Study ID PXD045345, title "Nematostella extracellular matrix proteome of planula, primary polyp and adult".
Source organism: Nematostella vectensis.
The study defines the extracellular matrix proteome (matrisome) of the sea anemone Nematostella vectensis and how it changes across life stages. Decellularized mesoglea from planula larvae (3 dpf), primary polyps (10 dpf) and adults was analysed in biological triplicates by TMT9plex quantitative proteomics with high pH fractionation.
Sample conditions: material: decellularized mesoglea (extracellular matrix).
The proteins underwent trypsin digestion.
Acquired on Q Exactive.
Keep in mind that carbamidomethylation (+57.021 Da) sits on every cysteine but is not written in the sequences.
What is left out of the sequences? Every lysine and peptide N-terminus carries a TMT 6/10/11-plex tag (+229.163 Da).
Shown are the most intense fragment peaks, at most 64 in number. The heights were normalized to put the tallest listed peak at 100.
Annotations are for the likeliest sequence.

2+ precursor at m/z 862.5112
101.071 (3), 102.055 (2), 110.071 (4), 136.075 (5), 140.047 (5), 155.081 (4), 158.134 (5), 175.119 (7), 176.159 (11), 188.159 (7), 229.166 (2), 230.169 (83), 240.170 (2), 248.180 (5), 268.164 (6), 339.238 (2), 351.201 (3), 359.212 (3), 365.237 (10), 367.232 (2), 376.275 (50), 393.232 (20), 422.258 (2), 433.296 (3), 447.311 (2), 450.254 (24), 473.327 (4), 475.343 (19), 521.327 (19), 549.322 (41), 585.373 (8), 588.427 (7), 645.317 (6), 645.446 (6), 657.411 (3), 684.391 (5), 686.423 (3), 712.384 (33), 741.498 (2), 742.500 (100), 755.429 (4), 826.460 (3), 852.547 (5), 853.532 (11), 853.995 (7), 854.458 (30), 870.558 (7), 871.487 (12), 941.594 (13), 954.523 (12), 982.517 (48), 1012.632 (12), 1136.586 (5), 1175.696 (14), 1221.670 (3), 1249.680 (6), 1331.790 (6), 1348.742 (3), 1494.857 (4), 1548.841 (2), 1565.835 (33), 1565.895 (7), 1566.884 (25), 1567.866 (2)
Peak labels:
101.071,immonium Q
136.075,immonium Y
155.081,internal PG
230.169,whole tag
268.164,internal PGL
365.237,a1
367.232,internal PGLV
376.275,y1
393.232,b1
422.258,a2
450.254,b2
475.343,y2
521.327,a3
549.322,b3
588.427,y3
645.446,y4
684.391,a4
712.384,b4
742.500,y5
826.460,a6
853.532,y6-NH3
853.995,precursor-NH3 2+
854.458,b6
870.558,y6
941.594,y7
954.523,a7
982.517,b7
1012.632,y8
1136.586,b9
1175.696,y9
1249.680,b10
1331.790,y11
1348.742,b11
Suggested sequence: YGVYAAQPGLVK
Match confidence: 0.99
Modifications: only the fixed ones
Elemental formula: C76[13C]8H132N16[15N]2O20
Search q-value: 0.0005
Residues whose order the peaks leave open: none